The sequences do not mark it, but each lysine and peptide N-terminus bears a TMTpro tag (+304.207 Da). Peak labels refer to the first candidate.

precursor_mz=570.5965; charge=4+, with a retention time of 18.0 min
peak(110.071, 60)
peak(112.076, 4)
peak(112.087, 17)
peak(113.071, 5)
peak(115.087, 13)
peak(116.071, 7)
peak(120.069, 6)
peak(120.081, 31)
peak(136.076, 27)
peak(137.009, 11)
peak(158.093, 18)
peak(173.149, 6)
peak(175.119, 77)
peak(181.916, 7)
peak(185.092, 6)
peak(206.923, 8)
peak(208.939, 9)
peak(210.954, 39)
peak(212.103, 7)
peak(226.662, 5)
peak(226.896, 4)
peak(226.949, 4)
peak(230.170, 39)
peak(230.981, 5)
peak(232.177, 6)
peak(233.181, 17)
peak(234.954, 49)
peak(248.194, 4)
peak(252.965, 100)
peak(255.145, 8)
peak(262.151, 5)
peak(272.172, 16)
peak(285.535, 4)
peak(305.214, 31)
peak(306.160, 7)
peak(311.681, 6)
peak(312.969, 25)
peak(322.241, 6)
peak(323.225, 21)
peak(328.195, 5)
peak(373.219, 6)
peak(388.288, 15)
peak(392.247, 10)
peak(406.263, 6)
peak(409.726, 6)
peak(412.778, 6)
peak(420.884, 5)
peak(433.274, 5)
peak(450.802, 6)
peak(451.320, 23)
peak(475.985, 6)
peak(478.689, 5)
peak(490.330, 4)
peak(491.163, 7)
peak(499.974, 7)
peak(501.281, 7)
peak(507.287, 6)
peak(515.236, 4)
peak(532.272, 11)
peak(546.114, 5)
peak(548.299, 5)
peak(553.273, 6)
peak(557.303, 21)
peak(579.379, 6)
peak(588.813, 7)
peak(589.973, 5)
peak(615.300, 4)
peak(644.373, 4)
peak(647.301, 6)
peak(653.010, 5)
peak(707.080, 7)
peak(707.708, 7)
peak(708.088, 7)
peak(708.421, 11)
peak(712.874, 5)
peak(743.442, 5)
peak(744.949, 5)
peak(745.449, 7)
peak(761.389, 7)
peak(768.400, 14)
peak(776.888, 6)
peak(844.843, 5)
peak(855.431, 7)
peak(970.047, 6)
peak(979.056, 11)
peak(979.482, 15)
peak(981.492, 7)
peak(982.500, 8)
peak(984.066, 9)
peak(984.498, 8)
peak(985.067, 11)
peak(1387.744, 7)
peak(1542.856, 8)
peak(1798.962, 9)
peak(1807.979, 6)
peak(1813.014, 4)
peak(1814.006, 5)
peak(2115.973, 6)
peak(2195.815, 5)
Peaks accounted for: 112.087 (imm(R-NH3)), 158.093 (y1-NH3), 175.119 (y1), 255.145 (y2-NH3), 272.172 (y2), 305.214 (cleaved tag), 373.219 (y3), 412.778 (b2(2+)), 557.303 (y5), 644.373 (y9(2+)), 768.400 (y7), 855.431 (y8), 1542.856 (y12)
Sequence: KSPAKSPNPSTPR
Match confidence: very strong
Lower-ranked matches: -
Modifications: only the fixed ones
Elemental formula: C82[13C]21H174N22[15N]6O28
Calculated monoisotopic mass: 2278.3579 Da
Mass error: -0.4 ppm
Backbone bonds with an ion: 9 of 12
Taxon: Homo sapiens
Order not fixed by the main ion series: P3-A4, P7-N8, P9-S10

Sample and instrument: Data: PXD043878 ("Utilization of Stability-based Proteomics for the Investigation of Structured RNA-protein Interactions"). The sample comes from Homo sapiens. Experimental condition: strain: LNCaP; material: nuclear lysate. Digestion protease: trypsin. Mass spectrometer: Orbitrap Exploris 480. Fragmentation method: HCD.